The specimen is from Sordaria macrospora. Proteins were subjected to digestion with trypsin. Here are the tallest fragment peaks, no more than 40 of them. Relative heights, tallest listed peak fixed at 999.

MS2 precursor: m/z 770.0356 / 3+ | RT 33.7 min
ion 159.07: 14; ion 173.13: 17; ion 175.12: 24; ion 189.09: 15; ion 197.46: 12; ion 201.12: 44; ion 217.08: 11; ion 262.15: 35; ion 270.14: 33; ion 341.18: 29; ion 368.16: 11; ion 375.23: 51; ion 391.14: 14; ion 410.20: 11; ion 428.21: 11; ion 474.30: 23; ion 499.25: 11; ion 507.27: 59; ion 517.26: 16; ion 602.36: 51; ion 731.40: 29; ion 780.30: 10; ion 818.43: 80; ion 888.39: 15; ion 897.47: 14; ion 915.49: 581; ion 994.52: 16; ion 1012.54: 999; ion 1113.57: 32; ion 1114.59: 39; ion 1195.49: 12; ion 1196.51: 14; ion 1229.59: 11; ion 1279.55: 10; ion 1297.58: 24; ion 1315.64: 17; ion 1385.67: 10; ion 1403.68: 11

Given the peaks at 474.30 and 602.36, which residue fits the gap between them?
The residue matching the gap of 128.06 is glutamine (Q), residue mass 128.06.

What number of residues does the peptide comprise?
23 residues in total.

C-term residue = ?
Arginine, i.e. R.

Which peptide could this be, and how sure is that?
LSSASASNSTSSDTPPSEQVLSR 0.99

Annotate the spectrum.
173.13 -> a2; 175.12 -> y1; 189.09 -> int(ST); 201.12 -> b2; 217.08 -> int(DT); 262.15 -> y2; 270.14 -> b3-H2O; 341.18 -> b4-H2O; 375.23 -> y3; 391.14 -> int(TSSD); 428.21 -> b5-H2O; 474.30 -> y4; 499.25 -> b6-H2O; 517.26 -> b6; 602.36 -> y5; 731.40 -> y6; 818.43 -> y7; 888.39 -> b10-H2O; 897.47 -> y8-H2O; 915.49 -> y8; 994.52 -> y9-H2O; 1012.54 -> y9; 1315.64 -> y12; 1385.67 -> y13-NH3

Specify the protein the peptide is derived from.
Haloacid dehalogenase (SMACR_03106, A0A8S8ZY02), residues 44 to 66.

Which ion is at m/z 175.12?
The peak at m/z 175.12 is the ion y1, which here means the last residue (R), charge 1+.